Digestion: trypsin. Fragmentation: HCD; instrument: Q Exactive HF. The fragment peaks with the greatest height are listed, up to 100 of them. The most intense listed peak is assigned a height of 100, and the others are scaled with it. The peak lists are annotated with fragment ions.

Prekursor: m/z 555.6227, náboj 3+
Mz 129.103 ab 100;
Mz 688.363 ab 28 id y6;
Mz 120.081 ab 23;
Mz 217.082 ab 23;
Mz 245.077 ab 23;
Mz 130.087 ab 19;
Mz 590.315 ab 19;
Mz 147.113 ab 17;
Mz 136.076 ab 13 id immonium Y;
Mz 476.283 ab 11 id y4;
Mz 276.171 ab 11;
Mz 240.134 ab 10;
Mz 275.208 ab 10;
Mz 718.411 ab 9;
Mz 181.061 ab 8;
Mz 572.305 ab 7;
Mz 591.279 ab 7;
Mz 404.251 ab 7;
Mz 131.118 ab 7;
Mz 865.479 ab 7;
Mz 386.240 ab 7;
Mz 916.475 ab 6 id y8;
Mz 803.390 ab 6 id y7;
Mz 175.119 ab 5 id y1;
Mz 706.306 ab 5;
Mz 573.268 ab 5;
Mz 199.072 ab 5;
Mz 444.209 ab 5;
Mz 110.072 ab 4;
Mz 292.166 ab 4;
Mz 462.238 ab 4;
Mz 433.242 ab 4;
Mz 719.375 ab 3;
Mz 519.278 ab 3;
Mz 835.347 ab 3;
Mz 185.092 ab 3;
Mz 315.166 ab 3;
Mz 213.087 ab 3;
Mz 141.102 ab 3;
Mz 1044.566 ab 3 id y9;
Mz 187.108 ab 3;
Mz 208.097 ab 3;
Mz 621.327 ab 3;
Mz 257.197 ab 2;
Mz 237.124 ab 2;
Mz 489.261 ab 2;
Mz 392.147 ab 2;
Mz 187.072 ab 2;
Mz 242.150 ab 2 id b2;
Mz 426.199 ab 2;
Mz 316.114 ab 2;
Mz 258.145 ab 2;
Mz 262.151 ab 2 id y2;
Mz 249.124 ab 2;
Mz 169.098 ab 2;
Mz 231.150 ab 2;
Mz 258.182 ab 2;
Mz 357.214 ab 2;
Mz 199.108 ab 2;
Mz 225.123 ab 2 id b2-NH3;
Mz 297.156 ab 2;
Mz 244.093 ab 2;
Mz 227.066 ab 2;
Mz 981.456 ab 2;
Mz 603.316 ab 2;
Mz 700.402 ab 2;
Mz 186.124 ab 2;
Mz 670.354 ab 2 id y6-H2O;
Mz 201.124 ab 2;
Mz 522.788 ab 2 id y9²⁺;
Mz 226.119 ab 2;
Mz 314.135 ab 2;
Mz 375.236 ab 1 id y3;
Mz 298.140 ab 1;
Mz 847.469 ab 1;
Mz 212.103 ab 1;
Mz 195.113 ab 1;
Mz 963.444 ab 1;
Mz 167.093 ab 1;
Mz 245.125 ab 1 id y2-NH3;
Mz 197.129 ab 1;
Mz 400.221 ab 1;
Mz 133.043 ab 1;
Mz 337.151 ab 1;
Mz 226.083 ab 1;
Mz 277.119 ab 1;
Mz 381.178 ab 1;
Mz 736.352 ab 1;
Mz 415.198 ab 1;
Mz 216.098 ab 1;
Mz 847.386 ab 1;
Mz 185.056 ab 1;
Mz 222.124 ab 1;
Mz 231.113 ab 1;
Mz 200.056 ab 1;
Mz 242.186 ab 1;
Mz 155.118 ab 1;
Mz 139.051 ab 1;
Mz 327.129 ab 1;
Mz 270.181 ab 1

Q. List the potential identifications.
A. LQDTYKLDPDTISR
Assignment confidence: 99%